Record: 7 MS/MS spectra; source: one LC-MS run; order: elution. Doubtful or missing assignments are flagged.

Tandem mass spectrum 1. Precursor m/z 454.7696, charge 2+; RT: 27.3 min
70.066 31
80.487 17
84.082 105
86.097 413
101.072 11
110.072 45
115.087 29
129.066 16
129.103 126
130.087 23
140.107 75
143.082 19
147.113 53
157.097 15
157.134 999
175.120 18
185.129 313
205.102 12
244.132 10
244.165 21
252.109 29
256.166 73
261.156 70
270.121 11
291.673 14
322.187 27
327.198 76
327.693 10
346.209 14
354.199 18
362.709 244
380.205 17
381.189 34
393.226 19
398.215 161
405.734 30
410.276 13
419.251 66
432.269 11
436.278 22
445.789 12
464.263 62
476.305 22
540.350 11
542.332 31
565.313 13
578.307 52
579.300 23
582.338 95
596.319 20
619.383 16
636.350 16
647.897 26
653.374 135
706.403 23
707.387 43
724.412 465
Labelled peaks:
- y1, 147.113
- y2, 261.156
- y3, 398.215
- y4, 582.338
- y4^2, 291.673
- y5, 653.374
- y6, 724.412
- y6^2, 362.709
- y7^2, 419.251
- b2, 185.129
- b3, 256.166
- y1-H2O, 129.103
- y1-NH3, 130.087
- y2-NH3, 244.132
- y3-H2O, 380.205
- y3-NH3, 381.189
- y4-NH3, 565.313
- y5-NH3, 636.350
- y6-NH3, 707.387
- y6-NH3^2, 354.199
- a2, 157.134
- int. AA-CO, 115.087
- int. AA, 143.082
- int. HN, 252.109
- int. K[+56.0262]H, 322.187
- int. AK[+56.0262]H, 393.226
- int. AAK[+56.0262]H, 464.263
- imm K-NH3, 84.082
- imm L/I, 86.097
- imm H, 110.072
Putative peptide: AIAAK[+56.0262]HNK
Assignment confidence: good, 90%
Share of listed intensity explained: 85% | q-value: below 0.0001 | Protein match: Aldo-keto reductase family 1 member B1 (AKR1B1, P15121) | Protein's organism: Homo sapiens

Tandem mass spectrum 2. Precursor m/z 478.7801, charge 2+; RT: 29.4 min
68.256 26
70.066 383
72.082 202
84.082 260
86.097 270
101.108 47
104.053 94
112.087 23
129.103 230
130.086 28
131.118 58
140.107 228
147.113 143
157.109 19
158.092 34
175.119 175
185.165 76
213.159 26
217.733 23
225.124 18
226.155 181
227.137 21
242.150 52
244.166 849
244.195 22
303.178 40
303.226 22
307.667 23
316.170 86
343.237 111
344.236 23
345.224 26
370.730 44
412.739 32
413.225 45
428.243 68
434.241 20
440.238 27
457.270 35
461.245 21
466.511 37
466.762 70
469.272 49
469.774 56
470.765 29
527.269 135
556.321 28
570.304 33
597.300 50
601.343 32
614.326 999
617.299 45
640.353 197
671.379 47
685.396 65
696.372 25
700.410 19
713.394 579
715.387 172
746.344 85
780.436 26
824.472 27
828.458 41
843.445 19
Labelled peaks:
- y1, 147.113
- y2, 244.166
- y3, 343.237
- b5, 614.326
- b5^2, 307.667
- b6, 713.394
- y1-H2O, 129.103
- y1-NH3, 130.086
- y2-H2O, 226.155
- y2-NH3, 227.137
- b5-NH3, 597.300
- b6-NH3, 696.372
- a6, 685.396
- prec-H2O^2, 469.774
- int. K[+56.0262]G, 242.150
- imm P, 70.066
- imm V, 72.082
- imm K-NH3, 84.082
- imm K, 101.108
- imm R-NH3, 112.087
Putative peptide: RK[+56.0262]GTDVPK
Assignment confidence: tentative, 40%

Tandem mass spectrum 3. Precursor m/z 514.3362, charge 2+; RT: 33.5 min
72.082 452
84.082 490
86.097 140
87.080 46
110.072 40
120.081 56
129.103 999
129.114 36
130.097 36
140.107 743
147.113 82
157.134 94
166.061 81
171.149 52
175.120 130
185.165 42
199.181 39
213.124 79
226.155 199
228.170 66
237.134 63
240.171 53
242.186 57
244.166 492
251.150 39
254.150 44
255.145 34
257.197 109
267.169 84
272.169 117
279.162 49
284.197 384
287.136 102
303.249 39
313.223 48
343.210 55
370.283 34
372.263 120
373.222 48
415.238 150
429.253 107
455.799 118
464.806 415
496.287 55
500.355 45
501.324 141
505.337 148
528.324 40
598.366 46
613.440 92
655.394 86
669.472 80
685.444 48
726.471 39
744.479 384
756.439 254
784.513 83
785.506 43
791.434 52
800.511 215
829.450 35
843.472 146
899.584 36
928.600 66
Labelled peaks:
- y1, 147.113
- y2, 244.166
- y3, 372.263
- y4, 500.355
- y5, 613.440
- y6, 744.479
- y7, 928.600
- y7^2, 464.806
- b2, 284.197
- b3, 415.238
- b4, 528.324
- b6, 784.513
- y1-H2O, 129.103
- y2-H2O, 226.155
- b2-NH3, 267.169
- prec-H2O^2, 505.337
- int. LKK, 370.283
- int. K[+56.0262]ML, 429.253
- int. MLKK, 501.324
- imm V, 72.082
- imm K-NH3, 84.082
- imm L/I, 86.097
Putative peptide: VK[+56.0262]MLKKPK
Assignment confidence: good, 90%
Share of listed intensity explained: 59% | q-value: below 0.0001 | Protein match: Small ribosomal subunit protein eS1 (RPS3A, P61247) | Protein's organism: Homo sapiens

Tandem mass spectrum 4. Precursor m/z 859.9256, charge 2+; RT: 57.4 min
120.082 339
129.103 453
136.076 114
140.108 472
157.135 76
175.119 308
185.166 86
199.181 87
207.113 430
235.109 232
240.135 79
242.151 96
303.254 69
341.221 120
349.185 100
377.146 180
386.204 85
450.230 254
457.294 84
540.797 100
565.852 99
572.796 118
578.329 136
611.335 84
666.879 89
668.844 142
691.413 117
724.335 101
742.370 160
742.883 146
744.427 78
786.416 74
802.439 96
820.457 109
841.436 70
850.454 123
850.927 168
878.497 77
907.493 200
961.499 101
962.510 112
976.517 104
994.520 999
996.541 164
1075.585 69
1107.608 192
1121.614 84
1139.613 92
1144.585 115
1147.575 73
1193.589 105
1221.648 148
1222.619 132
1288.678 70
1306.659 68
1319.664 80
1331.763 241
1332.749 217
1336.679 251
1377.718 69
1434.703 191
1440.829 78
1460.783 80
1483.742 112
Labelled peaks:
- y1, 175.119
- y3, 349.185
- y4, 450.230
- y5, 578.329
- y6, 691.413
- y7, 820.457
- y8, 907.493
- y9, 994.520
- y10, 1107.608
- y11, 1221.648
- y11^2, 611.335
- y12, 1336.679
- y12^2, 668.844
- y13, 1483.742
- y13^2, 742.370
- b2, 235.109
- b6, 724.335
- y7-H2O, 802.439
- y9-H2O, 976.517
- y12-NH3, 1319.664
- a2, 207.113
- int. FDN, 377.146
- imm F, 120.082
Putative peptide: SFFDNISSELKTSSR at M+1
Assignment confidence: firm, 99%
Share of listed intensity explained: 49% | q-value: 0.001 | Protein match: Protein LSM14 homolog B (LSM14B, Q9BX40) | Protein's organism: Homo sapiens

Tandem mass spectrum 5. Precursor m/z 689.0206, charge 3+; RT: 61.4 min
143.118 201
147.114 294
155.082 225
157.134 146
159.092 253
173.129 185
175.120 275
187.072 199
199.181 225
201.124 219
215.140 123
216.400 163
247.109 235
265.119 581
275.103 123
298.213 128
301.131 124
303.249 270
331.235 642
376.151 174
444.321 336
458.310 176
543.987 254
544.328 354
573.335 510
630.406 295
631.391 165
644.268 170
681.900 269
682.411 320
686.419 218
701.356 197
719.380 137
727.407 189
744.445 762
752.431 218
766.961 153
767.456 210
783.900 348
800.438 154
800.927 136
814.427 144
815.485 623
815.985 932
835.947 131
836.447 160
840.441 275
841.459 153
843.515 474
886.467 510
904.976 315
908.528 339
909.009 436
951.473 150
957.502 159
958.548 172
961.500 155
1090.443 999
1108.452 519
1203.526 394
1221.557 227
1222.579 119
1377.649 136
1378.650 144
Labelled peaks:
- y1, 147.114
- y2, 331.235
- y3, 444.321
- y4, 630.406
- y5, 744.445
- y6, 843.515
- y13^2, 800.438
- y14^2, 835.947
- y15^2, 886.467
- b10, 1108.452
- b11, 1221.557
- y5-NH3, 727.407
- b2-H2O, 275.103
- b3-H2O, 376.151
- b10-H2O, 1090.443
- b11-H2O, 1203.526
- a2, 265.119
- imm W, 159.092
- y14^2 M+1, 836.447
Putative peptide: EYTAGREADDIVNWLK[+56.0262]K at M+1
Assignment confidence: good, 90%
Share of listed intensity explained: 40% | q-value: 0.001 | Protein match: Protein disulfide-isomerase (P4HB, P07237) | Protein's organism: Homo sapiens

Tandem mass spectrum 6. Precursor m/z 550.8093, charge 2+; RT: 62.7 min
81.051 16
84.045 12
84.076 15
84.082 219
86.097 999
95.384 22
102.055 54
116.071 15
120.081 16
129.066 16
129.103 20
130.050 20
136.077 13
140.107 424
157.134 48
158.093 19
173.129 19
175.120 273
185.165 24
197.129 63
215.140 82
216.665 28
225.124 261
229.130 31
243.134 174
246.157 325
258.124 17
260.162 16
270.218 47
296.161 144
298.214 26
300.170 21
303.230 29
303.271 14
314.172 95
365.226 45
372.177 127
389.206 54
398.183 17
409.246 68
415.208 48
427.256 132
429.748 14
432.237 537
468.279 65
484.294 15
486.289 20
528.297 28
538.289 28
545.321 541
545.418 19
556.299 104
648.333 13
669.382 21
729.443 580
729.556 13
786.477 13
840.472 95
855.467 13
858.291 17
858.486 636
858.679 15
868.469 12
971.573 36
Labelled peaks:
- y1, 175.120
- y5, 729.443
- y5^2, 365.226
- y6, 858.486
- y6^2, 429.748
- y7, 971.573
- y7^2, 486.289
- b2, 243.134
- b3, 372.177
- y1-NH3, 158.093
- y6-H2O, 840.472
- b2-H2O, 225.124
- a1, 102.055
- a2, 215.140
- imm E-H2O, 84.045
- imm L/I, 86.097
Putative peptide: ELEVK[+56.0262]RDR
Assignment confidence: tentative, 45%
Next best: ELEK[+56.0262]VRDR (speculative, 20%)
These differ by one swap of neighbours.

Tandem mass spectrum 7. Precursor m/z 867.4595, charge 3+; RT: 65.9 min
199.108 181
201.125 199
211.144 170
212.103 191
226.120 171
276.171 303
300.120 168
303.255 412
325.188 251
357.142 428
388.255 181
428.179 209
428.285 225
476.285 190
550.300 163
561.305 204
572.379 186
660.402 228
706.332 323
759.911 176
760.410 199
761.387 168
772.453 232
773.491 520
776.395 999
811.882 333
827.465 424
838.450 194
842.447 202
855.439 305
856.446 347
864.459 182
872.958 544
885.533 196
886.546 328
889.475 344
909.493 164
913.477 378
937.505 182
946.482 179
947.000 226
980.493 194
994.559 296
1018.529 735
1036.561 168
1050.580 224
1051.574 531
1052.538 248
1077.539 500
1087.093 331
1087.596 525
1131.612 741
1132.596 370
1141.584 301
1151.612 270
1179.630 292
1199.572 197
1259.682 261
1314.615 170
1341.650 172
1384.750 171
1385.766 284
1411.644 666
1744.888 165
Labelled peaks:
- y4, 550.300
- y6, 776.395
- y7, 889.475
- y8, 1018.529
- y9, 1131.612
- y10, 1259.682
- y13^2, 759.911
- y15, 1744.888
- y15^2, 872.958
- y16^2, 946.482
- y18^2, 1077.539
- y19^2, 1141.584
- b5, 561.305
- b7, 855.439
- y15-NH3^2, 864.459
- y16-H2O^2, 937.505
- y19-H2O^2, 1132.596
- y13^2 M+1, 760.410
- b7 M+1, 856.446
Putative peptide: GLFKDFFPETGTKIELPELFDR at M+1
Assignment confidence: good, 90%
Share of listed intensity explained: 36% | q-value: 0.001 | Protein match: Tyrosine--tRNA ligase, mitochondrial (YARS2, Q9Y2Z4) | Protein's organism: Homo sapiens

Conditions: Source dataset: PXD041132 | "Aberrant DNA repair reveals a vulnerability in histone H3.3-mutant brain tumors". The sample under study is from Homo sapiens. Sample details: strain: U2OS; material: cells (histone gel bands from total extract). Enzyme: trypsin. Acquisition: HCD on Q Exactive HF.